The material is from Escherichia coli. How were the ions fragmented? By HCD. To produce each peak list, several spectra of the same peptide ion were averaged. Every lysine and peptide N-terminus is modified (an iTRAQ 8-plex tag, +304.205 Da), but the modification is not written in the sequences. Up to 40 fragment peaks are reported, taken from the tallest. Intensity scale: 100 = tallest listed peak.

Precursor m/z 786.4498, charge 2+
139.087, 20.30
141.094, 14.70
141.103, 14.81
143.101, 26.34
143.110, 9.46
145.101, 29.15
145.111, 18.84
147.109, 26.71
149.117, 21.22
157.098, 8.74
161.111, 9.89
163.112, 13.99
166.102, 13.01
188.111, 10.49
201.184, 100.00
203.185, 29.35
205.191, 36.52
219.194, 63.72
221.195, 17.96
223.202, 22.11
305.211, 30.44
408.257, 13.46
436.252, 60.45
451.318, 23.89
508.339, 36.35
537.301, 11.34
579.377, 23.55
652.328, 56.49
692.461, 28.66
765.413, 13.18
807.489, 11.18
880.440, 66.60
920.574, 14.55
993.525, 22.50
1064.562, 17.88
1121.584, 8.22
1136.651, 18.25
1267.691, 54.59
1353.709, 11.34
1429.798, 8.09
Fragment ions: y1 451.318; y2 508.339; y3 579.377; y4 692.461; y5 807.489; y6 920.574; y8 1136.651; b1 436.252; b2 537.301; b3 652.328; b4 765.413; b5 880.440; b6 993.525; b7 1064.562; b8 1121.584; a1 408.257; whole tag 305.211
Best candidate: MTDLDLAGK
Conf.: 0.99
Elemental formula: C54[13C]14H118N16[15N]2O21S; Calculated monoisotopic mass: 1570.8850 Da; Intensity explained: 44%; Backbone bonds with an ion: 8 of 8; Protein match: Phosphoglycerate kinase (pgk, P0A799); Residues: 6-14; Order taken from the database: none